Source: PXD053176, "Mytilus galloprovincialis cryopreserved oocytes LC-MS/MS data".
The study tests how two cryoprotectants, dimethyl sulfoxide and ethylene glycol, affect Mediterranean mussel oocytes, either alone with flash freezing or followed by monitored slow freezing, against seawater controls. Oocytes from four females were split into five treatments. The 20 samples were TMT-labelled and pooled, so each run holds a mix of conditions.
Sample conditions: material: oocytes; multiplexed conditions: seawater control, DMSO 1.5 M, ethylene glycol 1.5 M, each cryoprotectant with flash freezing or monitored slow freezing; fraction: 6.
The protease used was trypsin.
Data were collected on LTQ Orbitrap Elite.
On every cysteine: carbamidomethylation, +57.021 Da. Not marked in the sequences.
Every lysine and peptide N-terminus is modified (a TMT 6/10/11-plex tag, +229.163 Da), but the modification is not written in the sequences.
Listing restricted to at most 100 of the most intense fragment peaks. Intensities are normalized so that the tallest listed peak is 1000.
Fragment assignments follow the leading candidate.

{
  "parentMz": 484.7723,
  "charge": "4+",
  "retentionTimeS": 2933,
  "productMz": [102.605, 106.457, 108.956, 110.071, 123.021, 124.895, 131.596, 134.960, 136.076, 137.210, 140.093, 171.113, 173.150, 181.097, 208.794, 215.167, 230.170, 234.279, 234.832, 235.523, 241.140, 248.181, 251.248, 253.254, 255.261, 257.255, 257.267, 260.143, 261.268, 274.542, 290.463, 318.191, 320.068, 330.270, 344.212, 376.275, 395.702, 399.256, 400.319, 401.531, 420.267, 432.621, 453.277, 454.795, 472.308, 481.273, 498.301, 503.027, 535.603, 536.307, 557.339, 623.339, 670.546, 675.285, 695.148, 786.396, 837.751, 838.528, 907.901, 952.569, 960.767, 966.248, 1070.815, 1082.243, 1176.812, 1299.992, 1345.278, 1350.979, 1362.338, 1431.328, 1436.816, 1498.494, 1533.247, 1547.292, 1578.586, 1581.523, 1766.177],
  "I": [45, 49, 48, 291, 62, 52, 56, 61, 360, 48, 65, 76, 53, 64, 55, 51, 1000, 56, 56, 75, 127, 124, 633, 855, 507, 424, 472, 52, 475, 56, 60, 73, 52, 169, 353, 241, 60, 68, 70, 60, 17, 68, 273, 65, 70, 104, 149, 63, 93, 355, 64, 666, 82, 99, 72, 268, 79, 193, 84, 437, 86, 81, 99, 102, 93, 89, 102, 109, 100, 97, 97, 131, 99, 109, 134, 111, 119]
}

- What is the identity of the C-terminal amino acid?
  Residue: lysine (K).

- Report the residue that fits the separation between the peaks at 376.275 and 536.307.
  A gap of 160.032 fits cysteine (C) with carbamidomethylation, residue mass 160.031.

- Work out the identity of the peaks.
  y1 376.28, y2 536.31, y3 623.34, y4 786.40, b1 344.21, b2 481.27, b2^2+ 241.14, b3 838.53, b4 952.57, b4^3+ 318.19, y2-17^2+ 260.14, a2 453.28, imm. H 110.07, imm. Y 136.08, tag ion 230.17

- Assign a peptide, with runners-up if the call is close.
  NHKNPTYSCK
Probability correct: 99%

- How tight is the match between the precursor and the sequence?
  A theoretical m/z of 484.7724 puts the error at -0.2 ppm.

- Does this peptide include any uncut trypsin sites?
  1 missed: after K3.

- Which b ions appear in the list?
  b1, b2, b3 and b4.

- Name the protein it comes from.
  Cytoplasmic polyadenylation element-binding protein (MGAL_10B007703, A0A8B6EJA3), residues 327 to 336.